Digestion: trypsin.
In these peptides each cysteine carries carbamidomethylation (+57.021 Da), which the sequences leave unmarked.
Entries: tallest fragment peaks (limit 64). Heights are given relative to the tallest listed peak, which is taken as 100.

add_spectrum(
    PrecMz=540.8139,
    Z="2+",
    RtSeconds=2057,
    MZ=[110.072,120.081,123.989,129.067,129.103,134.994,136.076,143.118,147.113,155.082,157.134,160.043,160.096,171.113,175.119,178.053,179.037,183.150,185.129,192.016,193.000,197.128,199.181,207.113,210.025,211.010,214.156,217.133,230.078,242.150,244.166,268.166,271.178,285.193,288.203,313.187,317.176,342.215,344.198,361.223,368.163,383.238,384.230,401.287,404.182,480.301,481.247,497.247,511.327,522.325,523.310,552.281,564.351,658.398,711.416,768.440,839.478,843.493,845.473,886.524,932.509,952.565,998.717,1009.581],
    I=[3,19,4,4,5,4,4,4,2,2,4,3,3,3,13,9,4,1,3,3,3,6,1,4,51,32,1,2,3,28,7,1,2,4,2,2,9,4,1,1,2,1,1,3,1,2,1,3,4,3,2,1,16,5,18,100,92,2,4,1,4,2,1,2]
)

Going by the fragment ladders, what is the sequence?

Taking the precursor at m/z 540.8139 with its charge of 2+, we get a neutral mass of 1079.613 Da.

y ladder (C-terminus first), start = water + proton (19.018):
y1 175.119: +156.101 = R
y2 288.203: +113.084 = L/I
y3 401.287: +113.084 = L/I
y4 564.351: +163.064 = Y
y5 711.416: +147.065 = F
y6 768.440: +57.024 = G
y7 839.478: +71.038 = A
y8 952.565: +113.087 = L/I
y9 1009.581: +57.016 = G
Whole peptide (MH+) minus the last y ion: 71.04 = A

b series | from N-terminus | start H+ (1.007):
b(n) 129.067: +128.060 = a mass that would fit Q, or A + G
b(n) 242.150: +113.083 = L/I
b(n) 313.187: +71.037 = A

The assignment is AGLAGFYLLR, and calculation gives its mass as 1079.613 Da. The mass differences alone cannot distinguish L from I.

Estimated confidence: very high
Labelled peaks: y1 = 175.119, y2 = 288.203, y3 = 401.287, y4 = 564.351, y5 = 711.416, y6 = 768.440, y7 = 839.478, y8 = 952.565, y9 = 1009.581, b2 = 129.067, b3 = 242.150, b4 = 313.187, y2-NH3 = 271.178, a3 = 214.156, a4 = 285.193, GL-CO internal = 143.118, LA-CO internal = 157.134, GL internal = 171.113, LA internal = 185.129, GFY internal = 368.163, GFYL internal = 481.247, imm. F = 120.081, imm. Y = 136.076